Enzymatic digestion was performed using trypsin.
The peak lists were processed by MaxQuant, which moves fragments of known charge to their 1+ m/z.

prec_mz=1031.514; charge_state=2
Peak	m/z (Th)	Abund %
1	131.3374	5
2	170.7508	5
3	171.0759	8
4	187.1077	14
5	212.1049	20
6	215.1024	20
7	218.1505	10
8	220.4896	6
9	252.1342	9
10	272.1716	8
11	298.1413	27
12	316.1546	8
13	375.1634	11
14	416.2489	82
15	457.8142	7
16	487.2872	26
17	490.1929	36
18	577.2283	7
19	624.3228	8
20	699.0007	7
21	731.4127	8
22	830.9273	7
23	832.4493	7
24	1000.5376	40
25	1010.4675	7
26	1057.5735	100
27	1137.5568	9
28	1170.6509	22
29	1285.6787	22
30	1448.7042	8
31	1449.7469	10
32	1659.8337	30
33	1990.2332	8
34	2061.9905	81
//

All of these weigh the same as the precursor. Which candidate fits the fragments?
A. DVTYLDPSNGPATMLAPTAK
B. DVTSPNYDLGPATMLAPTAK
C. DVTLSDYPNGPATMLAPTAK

Select B (DVTSPNYDLGPATMLAPTAK). Totals of matched b and y ions: 9 for A, 12 for B and 9 for C.

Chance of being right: 99%
Fragment matches:
187.1077  a2
215.1024  b2
218.1505  y2
298.1413  b3-H2O
316.1546  b3
375.1634  internal-PNY
416.2489  y4
487.2872  y5
490.1929  internal-PNYD
731.4127  y7
832.4493  y8
1000.5376  y10
1057.5735  y11
1170.6509  y12
1285.6787  y13
1659.8337  y16